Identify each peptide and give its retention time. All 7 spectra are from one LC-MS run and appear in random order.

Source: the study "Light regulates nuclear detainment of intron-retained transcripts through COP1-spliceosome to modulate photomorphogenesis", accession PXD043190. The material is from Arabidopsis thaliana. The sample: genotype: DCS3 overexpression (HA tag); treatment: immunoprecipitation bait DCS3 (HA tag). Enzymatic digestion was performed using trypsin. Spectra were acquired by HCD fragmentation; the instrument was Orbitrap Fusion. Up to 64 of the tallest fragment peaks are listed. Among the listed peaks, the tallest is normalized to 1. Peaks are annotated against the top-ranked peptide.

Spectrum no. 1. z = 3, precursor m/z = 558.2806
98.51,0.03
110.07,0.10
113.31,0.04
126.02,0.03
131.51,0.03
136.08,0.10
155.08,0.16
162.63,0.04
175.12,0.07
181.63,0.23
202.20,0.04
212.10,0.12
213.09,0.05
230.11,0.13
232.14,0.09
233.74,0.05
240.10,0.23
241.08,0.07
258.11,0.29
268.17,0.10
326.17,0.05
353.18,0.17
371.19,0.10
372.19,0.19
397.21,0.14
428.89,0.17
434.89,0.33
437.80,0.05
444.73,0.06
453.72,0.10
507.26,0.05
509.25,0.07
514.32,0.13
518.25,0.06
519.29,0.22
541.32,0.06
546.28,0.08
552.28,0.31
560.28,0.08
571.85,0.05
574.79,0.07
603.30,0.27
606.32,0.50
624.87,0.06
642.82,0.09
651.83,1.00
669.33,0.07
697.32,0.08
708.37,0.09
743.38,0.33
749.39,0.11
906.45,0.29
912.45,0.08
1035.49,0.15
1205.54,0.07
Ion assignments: 175.12 -> y1 | 232.14 -> y2 | 519.29 -> y5 | 606.32 -> y6 | 743.38 -> y7 | 372.19 -> y7++ | 906.45 -> y8 | 453.72 -> y8++ | 1035.49 -> y9 | 518.25 -> y9++ | 574.79 -> y10++ | 603.30 -> y11++ | 651.83 -> y12++ | 434.89 -> y12+++ | 708.37 -> y13++ | 258.11 -> b2 | 371.19 -> b3 | 642.82 -> y12-H2O++ | 240.10 -> b2-H2O | 241.08 -> b2-NH3 | 353.18 -> b3-H2O | 507.26 -> b5-H2O | 749.39 -> b7-H2O | 912.45 -> b8-H2O | 230.11 -> a2 | 552.28 -> p-H2O+++ | 155.08 -> internal PG | 268.17 -> internal IPG | 397.21 -> internal EIPG | 560.28 -> internal PGLEY | 110.07 -> imm. H | 136.08 -> imm. Y
Likeliest peptide: QEIPGLEYHSSTVGR
Confidence: 99%
RT (min): 53.5

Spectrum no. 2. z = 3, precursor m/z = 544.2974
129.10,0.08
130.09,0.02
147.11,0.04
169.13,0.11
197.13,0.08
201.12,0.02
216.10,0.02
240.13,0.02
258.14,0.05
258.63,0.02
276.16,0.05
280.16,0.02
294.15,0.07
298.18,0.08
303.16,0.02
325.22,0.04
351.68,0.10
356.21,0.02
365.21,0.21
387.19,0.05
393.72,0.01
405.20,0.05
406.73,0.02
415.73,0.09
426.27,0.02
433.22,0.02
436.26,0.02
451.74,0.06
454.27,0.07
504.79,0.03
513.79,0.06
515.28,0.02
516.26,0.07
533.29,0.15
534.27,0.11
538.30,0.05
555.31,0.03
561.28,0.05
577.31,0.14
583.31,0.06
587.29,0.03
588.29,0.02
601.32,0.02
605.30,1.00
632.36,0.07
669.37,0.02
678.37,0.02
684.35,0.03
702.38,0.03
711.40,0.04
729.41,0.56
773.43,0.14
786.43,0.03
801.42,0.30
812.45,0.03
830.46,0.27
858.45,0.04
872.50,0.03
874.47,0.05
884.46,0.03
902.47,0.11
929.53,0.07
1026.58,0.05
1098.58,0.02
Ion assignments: 147.11 -> y1 | 276.16 -> y2 | 405.20 -> y3 | 533.29 -> y4 | 632.36 -> y5 | 729.41 -> y6 | 365.21 -> y6++ | 830.46 -> y7 | 415.73 -> y7++ | 929.53 -> y8 | 1026.58 -> y9 | 513.79 -> y9++ | 433.22 -> b3 | 534.27 -> b4 | 605.30 -> b5 | 303.16 -> b5++ | 351.68 -> b6++ | 801.42 -> b7 | 902.47 -> b8 | 451.74 -> b8++ | 1098.58 -> b10 | 678.37 -> b12++ | 129.10 -> y1-H2O | 130.09 -> y1-NH3 | 258.14 -> y2-H2O | 387.19 -> y3-H2O | 515.28 -> y4-H2O | 711.40 -> y6-H2O | 356.21 -> y6-H2O++ | 812.45 -> y7-H2O | 406.73 -> y7-H2O++ | 504.79 -> y9-H2O++ | 516.26 -> b4-H2O | 258.63 -> b4-H2O++ | 587.29 -> b5-H2O | 294.15 -> b5-H2O++ | 884.46 -> b8-H2O | 669.37 -> b12-H2O++ | 577.31 -> a5 | 773.43 -> a7 | 874.47 -> a8 | 538.30 -> p-H2O+++ | 169.13 -> internal PV-CO | 197.13 -> internal PV | 201.12 -> internal VT | 280.16 -> internal PVT-H2O | 298.18 -> internal PVT | 325.22 -> internal PVK | 426.27 -> internal TPVK | 454.27 -> internal PVKE | 583.31 -> internal PVKEE
Likeliest peptide: REFTAPVTPVKEEK
Confidence: 99%
RT (min): 34.0

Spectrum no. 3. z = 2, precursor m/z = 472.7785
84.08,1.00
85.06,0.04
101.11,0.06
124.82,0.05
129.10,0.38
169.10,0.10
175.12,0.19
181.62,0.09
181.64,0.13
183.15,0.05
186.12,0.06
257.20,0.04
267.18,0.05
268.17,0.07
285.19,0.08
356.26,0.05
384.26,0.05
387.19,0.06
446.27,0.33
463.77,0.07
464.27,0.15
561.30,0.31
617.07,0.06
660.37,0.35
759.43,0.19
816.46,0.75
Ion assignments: 175.12 -> y1 | 446.27 -> y4 | 561.30 -> y5 | 660.37 -> y6 | 759.43 -> y7 | 816.46 -> y8 | 186.12 -> b2 | 285.19 -> b3 | 384.26 -> b4 | 169.10 -> b2-NH3 | 267.18 -> b3-H2O | 268.17 -> b3-NH3 | 101.11 -> a1 | 257.20 -> a3 | 356.26 -> a4 | 463.77 -> p-H2O++ | 464.27 -> p-NH3++ | 387.19 -> internal VDTA | 84.08 -> imm. K-NH3
Likeliest peptide: KGVVDTAVR
Confidence: 99%
RT (min): 18.7

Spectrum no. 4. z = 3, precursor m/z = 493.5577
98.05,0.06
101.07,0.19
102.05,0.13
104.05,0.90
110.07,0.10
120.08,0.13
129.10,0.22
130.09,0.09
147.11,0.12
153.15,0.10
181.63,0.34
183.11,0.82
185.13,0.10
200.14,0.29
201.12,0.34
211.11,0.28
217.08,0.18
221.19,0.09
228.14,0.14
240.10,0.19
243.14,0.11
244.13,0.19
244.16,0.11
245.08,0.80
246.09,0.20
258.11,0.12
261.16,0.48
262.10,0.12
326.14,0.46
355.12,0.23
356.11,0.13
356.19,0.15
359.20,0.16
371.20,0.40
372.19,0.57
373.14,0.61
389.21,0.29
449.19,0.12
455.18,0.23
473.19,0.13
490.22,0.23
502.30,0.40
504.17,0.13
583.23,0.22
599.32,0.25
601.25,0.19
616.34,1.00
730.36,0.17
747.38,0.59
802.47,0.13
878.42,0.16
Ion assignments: 147.11 -> y1 | 261.16 -> y2 | 389.21 -> y3 | 502.30 -> y4 | 616.34 -> y5 | 747.38 -> y6 | 878.42 -> y7 | 473.19 -> b4 | 601.25 -> b5 | 129.10 -> y1-H2O | 130.09 -> y1-NH3 | 244.13 -> y2-NH3 | 371.20 -> y3-H2O | 372.19 -> y3-NH3 | 243.14 -> y4-NH3++ | 599.32 -> y5-NH3 | 730.36 -> y6-NH3 | 211.11 -> b2-H2O | 326.14 -> b3-H2O | 455.18 -> b4-H2O | 583.23 -> b5-H2O | 102.05 -> a1 | 201.12 -> a2 | 200.14 -> internal NI-CO | 217.08 -> internal DE-CO | 228.14 -> internal NI | 240.10 -> internal EQ-H2O | 245.08 -> internal DE | 246.09 -> internal MN | 258.11 -> internal EQ | 355.12 -> internal DEQ-H2O | 373.14 -> internal DEQ | 490.22 -> internal MMNI | 504.17 -> internal DEQM | 101.07 -> imm. Q | 104.05 -> imm. M
Likeliest peptide: EVDEQMMNIQNK
Confidence: 99%
RT (min): 48.8

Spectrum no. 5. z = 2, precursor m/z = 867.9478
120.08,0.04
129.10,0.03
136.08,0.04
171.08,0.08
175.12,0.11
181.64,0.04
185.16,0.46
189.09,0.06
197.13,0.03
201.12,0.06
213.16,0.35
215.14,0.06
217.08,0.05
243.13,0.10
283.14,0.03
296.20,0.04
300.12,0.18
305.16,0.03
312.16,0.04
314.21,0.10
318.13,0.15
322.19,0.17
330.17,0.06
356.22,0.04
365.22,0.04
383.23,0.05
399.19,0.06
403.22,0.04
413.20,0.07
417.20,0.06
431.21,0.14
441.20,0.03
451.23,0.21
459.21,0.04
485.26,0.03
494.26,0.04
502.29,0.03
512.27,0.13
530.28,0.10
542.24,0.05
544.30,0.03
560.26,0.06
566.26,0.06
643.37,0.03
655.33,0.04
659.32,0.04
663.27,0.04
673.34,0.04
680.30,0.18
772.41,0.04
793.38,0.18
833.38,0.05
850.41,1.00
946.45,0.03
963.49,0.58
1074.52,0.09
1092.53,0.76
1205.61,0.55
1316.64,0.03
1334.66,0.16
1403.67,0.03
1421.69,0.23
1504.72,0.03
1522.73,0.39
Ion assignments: 175.12 -> y1 | 322.19 -> y2 | 451.23 -> y3 | 566.26 -> y4 | 680.30 -> y5 | 793.38 -> y6 | 850.41 -> y7 | 963.49 -> y8 | 1092.53 -> y9 | 1205.61 -> y10 | 1334.66 -> y11 | 1421.69 -> y12 | 1522.73 -> y13 | 213.16 -> b2 | 314.21 -> b3 | 530.28 -> b5 | 643.37 -> b6 | 772.41 -> b7 | 305.16 -> y2-NH3 | 663.27 -> y5-NH3 | 833.38 -> y7-NH3 | 1074.52 -> y9-H2O | 1316.64 -> y11-H2O | 659.32 -> y11-NH3++ | 1403.67 -> y12-H2O | 1504.72 -> y13-H2O | 296.20 -> b3-H2O | 383.23 -> b4-H2O | 512.27 -> b5-H2O | 185.16 -> a2 | 502.29 -> a5 | 171.08 -> internal TS-H2O | 189.09 -> internal TS | 201.12 -> internal VT | 215.14 -> internal EI-CO | 217.08 -> internal SE | 243.13 -> internal EI | 300.12 -> internal TSE-H2O | 312.16 -> internal SEI-H2O | 318.13 -> internal TSE | 330.17 -> internal SEI | 356.22 -> internal IEL | 417.20 -> internal VTSE | 431.21 -> internal TSEI | 459.21 -> internal SEIE | 485.26 -> internal EIEL | 120.08 -> imm. F
Likeliest peptide: IVTSEIELGLNDEFR
Confidence: 99%
RT (min): 96.4

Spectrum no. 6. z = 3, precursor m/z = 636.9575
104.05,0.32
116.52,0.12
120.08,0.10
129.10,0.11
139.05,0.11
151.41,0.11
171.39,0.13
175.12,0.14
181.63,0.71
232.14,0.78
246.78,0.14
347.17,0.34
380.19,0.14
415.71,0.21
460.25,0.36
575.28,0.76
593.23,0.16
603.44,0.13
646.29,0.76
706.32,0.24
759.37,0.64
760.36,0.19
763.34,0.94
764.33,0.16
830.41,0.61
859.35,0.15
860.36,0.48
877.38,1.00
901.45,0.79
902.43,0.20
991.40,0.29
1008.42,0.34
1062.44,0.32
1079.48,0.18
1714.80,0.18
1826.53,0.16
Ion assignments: 175.12 -> y1 | 232.14 -> y2 | 347.17 -> y3 | 460.25 -> y4 | 575.28 -> y5 | 706.32 -> y6 | 763.34 -> y7 | 877.38 -> y8 | 1008.42 -> y9 | 646.29 -> b6 | 759.37 -> b7 | 380.19 -> b7++ | 830.41 -> b8 | 415.71 -> b8++ | 901.45 -> b9 | 860.36 -> y8-NH3 | 991.40 -> y9-NH3 | 1062.44 -> y10-NH3 | 104.05 -> imm. M
Likeliest peptide: KAMDEAIAAMNGMDLDGR
Confidence: 99%
RT (min): 83.9

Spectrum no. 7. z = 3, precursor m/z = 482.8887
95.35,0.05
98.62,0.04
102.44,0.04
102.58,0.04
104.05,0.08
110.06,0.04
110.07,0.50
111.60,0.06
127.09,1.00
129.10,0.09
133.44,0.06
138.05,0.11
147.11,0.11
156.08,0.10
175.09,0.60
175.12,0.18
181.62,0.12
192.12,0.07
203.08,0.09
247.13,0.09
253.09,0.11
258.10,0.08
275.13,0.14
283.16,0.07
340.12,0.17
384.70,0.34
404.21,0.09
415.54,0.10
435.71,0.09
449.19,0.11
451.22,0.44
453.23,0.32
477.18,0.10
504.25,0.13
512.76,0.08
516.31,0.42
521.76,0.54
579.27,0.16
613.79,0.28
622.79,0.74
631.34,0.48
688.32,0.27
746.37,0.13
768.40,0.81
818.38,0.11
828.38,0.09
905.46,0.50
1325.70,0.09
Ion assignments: 175.12 -> y1 | 516.31 -> y4 | 631.34 -> y5 | 768.40 -> y6 | 384.70 -> y6++ | 905.46 -> y7 | 453.23 -> y7++ | 521.76 -> y8++ | 579.27 -> y9++ | 622.79 -> y10++ | 688.32 -> y11++ | 203.08 -> b2 | 512.76 -> y8-H2O++ | 613.79 -> y10-H2O++ | 175.09 -> a2 | 247.13 -> internal HH-CO | 253.09 -> internal DH | 275.13 -> internal HH | 340.12 -> internal SDH | 104.05 -> imm. M | 110.07 -> imm. H
Likeliest peptide: AMSDHHHDEVLR
Confidence: 99%
RT (min): 15.4